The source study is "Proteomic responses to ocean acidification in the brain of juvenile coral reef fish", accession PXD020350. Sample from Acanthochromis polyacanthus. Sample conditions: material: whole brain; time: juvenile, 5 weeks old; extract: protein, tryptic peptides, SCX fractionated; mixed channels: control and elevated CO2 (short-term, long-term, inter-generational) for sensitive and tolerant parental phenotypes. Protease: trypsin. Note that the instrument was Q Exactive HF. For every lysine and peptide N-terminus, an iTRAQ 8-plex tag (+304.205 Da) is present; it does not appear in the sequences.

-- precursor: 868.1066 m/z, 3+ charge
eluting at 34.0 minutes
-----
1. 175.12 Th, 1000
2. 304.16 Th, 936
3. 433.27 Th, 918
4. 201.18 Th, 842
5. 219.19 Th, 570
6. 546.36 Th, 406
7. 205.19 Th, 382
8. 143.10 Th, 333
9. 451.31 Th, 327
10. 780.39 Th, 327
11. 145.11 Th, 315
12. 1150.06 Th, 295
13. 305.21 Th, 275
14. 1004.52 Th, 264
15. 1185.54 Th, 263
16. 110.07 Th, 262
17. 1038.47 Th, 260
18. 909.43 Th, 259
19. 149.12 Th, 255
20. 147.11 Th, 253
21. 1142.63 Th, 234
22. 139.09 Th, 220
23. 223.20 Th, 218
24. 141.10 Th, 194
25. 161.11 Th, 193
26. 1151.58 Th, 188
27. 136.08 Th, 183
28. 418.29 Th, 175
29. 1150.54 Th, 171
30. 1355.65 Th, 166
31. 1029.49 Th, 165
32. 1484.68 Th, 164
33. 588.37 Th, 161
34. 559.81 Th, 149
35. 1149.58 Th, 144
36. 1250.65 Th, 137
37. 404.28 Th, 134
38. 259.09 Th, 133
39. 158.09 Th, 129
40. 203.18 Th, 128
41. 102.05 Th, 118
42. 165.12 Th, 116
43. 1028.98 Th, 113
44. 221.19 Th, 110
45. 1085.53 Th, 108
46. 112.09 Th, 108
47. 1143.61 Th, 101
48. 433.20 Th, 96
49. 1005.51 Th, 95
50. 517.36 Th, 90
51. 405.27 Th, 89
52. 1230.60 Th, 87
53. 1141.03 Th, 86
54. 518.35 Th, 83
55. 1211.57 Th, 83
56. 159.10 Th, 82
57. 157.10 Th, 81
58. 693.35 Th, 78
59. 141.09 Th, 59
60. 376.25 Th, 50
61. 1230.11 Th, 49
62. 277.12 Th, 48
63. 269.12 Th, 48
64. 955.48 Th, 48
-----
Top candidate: QLPFRGDEGLFEESFIEER
Confidence: 99%
Competing matches: none
Elemental formula: C110[13C]7H176N29[15N]O37
Precursor error: -1.5 ppm
Matched intensity: 44%
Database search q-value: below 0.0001
Organism: Acanthochromis polyacanthus
Residues the ladder does not order: P3-D7, G9-L10, F15-I16
Peak annotations: immonium E = 102.05; immonium R-NH3 = 112.09; y(1)-NH3 = 158.09; y(1) = 175.12; EE internal = 259.09; FE internal = 277.12; y(2) = 304.16; a(1) = 405.27; y(3) = 433.20; b(1) = 433.27; a(2) = 518.35; b(2) = 546.36; b(7)++ = 559.81; y(5) = 693.35; y(6) = 780.39; y(7) = 909.43; b(14)++ = 955.48; y(17)++ = 1028.98; y(17)++ M+1 = 1029.49; y(8) = 1038.47; y(18)++ = 1085.53; y(9) = 1185.54; y(11) = 1355.65; y(12) = 1484.68